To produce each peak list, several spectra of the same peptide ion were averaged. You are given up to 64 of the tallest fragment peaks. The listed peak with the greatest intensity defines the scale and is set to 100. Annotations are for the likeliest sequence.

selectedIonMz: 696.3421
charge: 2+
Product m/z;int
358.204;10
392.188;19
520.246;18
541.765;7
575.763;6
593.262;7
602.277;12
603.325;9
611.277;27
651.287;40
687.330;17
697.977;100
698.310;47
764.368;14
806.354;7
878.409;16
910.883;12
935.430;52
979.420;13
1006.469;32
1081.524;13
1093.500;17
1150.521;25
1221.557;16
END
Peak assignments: 392.188 -> y(4), 520.246 -> y(5) +Q, 651.287 -> y(6) +M, 764.368 -> y(7) +I, 878.409 -> y(8) +N, 935.430 -> y(9) +G, 1006.469 -> y(10) +A, 1093.500 -> y(11) +S, 1150.521 -> y(12) +G, 575.763 -> y(12)++, 1221.557 -> y(13) +A, 611.277 -> y(13)++, 602.277 -> y(13)-H2O++, 687.330 -> parent-H2O++
Peptide call: GIAGSAGNIMQGMGK - 99%
PTMs: none | Elemental formula: C56H98N18O19S2 | Theoretical neutral mass: 1390.6697 Da | Order not fixed by the main ion series: G1-I2, G12-K15

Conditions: In terms of species, the sample is from Zea mays. Precursor fragmentation: CID.